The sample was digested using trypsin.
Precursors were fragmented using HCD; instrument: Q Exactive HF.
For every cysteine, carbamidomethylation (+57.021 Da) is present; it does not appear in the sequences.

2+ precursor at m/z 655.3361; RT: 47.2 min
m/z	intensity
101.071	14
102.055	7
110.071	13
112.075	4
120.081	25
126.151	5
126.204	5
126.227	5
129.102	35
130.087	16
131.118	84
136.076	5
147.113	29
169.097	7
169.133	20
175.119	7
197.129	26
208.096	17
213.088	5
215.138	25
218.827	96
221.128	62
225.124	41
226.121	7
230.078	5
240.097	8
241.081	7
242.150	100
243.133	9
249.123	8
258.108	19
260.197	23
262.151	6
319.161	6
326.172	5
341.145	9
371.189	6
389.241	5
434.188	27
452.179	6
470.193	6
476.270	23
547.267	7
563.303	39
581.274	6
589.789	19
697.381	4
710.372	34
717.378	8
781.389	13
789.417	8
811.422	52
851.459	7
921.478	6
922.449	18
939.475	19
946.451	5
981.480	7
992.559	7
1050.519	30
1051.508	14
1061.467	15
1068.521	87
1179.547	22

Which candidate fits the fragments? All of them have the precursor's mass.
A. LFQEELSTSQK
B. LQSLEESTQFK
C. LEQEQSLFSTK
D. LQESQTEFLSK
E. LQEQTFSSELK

Candidate E.

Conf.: very high
Peak annotations: [(242.150, "b2"), (1068.521, "y9"), (811.422, "y7"), (225.124, "b2-NH3"), (563.303, "y5"), (129.102, "y1-H2O"), (710.372, "y6"), (1050.519, "y9-H2O"), (147.113, "y1"), (120.081, "F immonium"), (215.138, "int EL-CO"), (476.270, "y4"), (260.197, "y2"), (1179.547, "y10-NH3"), (939.475, "y8"), (589.789, "y10-H2O++"), (258.108, "int QE"), (922.449, "y8-NH3"), (130.087, "y1-NH3"), (101.071, "Q immonium"), (243.133, "int EL"), (240.097, "int QE-H2O"), (102.055, "E immonium"), (371.189, "b3"), (921.478, "y8-H2O"), (389.241, "y3")]
Another precursor seems to contribute: TFDNDGLIDGDK (2+), giving b2 249.123, y3 319.161, y4 434.188, y7 717.378, y9 946.451